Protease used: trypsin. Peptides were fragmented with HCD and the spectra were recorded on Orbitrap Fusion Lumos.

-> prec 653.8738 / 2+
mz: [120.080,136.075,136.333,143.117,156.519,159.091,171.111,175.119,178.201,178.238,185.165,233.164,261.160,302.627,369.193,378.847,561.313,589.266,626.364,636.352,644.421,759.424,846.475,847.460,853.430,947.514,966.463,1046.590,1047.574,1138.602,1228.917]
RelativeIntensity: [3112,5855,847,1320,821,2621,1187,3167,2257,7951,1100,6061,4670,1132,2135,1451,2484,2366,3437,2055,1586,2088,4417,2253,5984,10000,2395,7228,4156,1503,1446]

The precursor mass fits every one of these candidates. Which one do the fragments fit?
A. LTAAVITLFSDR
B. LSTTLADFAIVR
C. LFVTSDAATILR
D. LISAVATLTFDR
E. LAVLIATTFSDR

Candidate C. Matched b and y ions: 1 for A, 1 for B, 7 for C, 1 for D and 1 for E.

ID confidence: 0.99
Annotation: y1 at 175.12 | y6 at 644.42 | y7 at 759.42 | y8 at 846.48 | y9 at 947.51 | y10 at 1046.59 | b2 at 261.16 | a2 at 233.16 | immonium F at 120.08